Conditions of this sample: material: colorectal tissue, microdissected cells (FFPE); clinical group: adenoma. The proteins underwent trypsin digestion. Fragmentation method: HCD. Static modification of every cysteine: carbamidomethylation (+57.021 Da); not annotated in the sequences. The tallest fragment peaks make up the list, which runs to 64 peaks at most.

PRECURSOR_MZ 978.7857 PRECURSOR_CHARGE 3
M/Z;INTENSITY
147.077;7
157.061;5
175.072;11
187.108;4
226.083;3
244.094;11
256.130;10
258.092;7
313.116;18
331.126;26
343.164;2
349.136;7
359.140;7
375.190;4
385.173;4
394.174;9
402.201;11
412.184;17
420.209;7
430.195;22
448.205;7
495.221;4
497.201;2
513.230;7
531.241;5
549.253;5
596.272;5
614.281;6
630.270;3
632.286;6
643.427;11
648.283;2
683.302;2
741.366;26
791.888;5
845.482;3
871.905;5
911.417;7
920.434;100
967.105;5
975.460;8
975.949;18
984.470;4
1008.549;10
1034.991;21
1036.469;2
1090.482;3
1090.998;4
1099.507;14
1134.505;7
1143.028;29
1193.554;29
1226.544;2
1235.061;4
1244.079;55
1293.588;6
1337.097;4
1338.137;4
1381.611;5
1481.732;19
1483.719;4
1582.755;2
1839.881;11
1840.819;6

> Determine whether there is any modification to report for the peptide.
No.

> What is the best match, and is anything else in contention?
SSSSVTTSETQPCTPSSSDYSDLQRVK 99%

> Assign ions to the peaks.
y(5) 643.427
y(7) 845.482
y(8) 1008.549
y(13) 1481.732
y(13)(2+) 741.366
y(14) 1582.755
y(14)(2+) 791.888
y(15)(2+) 871.905
y(16) 1839.881
y(16)(2+) 920.434
y(17)(2+) 984.470
y(18)(2+) 1034.991
y(19)(2+) 1099.507
y(20)(2+) 1143.028
y(21)(2+) 1193.554
y(22)(2+) 1244.079
y(23)(2+) 1293.588
y(24)(2+) 1337.097
b(2) 175.072
b(4) 349.136
b(5) 448.205
b(6) 549.253
y(16)-H2O(2+) 911.417
y(17)-H2O(2+) 975.460
y(17)-NH3(2+) 975.949
y(19)-H2O(2+) 1090.482
y(19)-NH3(2+) 1090.998
y(20)-NH3(2+) 1134.505
y(22)-H2O(2+) 1235.061
b(2)-H2O 157.061
b(3)-H2O 244.094
b(4)-H2O 331.126
b(5)-H2O 430.195
b(6)-H2O 531.241
b(7)-H2O 632.286
a(2) 147.077
a(5) 420.209
int SV 187.108
int PC 258.092
int PCT 359.140
int SSVT 375.190

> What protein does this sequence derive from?
Vasodilator-stimulated phosphoprotein (VASP, P50552), residues 322 to 348.

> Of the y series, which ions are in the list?
y5, y7, y8, y13, y14, y15, y16, y17, y18, y19, y20, y21, y22, y23 and y24.

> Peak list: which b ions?
b2, b4, b5 and b6.

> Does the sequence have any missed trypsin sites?
Yes: after R25 (1 in all).